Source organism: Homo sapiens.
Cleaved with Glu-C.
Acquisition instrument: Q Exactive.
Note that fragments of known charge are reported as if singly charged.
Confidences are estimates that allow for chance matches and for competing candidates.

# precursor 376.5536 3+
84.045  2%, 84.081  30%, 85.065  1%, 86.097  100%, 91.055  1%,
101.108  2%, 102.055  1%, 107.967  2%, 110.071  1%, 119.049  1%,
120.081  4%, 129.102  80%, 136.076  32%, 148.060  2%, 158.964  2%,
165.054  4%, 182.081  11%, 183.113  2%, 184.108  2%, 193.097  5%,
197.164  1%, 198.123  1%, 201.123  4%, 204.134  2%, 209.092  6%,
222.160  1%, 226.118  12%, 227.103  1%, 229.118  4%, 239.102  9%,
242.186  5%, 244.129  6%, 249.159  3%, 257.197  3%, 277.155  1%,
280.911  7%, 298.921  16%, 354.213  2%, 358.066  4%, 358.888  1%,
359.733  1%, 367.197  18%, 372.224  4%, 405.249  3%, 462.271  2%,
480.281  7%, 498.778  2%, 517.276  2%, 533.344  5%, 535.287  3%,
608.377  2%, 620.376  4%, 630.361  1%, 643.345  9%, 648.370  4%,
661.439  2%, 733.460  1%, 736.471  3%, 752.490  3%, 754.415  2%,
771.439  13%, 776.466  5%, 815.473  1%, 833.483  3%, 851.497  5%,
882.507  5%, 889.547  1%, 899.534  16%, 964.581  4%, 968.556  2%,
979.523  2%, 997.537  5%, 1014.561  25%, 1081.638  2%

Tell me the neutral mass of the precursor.
1126.639 Da, the result of (m/z minus 1.00728) times 3.

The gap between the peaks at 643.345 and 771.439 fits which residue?
The residue mass of lysine (K) is 128.095, which matches the gap of 128.094.

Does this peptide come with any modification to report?
None to report.

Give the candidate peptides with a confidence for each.
1) LDKKYIKGY, probability 99%

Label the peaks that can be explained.
- 182.081: y1 +Y
- 239.102: y2 +G
- 367.197: y3 +K
- 480.281: y4 +I
- 643.345: y5 +Y
- 771.439: y6 +K
- 899.534: y7 +K
- 1014.561: y8 +D
- 229.118: b2 +LD
- 648.370: b5 +KKY
- 889.547: b7 +IK
- 462.271: y4-H2O
- 754.415: y6-NH3
- 882.507: y7-NH3
- 997.537: y8-NH3
- 498.778: y8-H2O++
- 630.361: b5-H2O
- 372.224: b6-H2O++
- 201.123: a2
- 620.376: a5
- 242.186: internal IK
- 244.129: internal DK
- 249.159: internal YI-CO
- 257.197: internal KK
- 277.155: internal YI
- 405.249: internal KYI
- 533.344: internal KKYI
- 535.287: internal DKKY
- 84.081: immonium K-NH3
- 86.097: immonium L/I
- 101.108: immonium K
- 136.076: immonium Y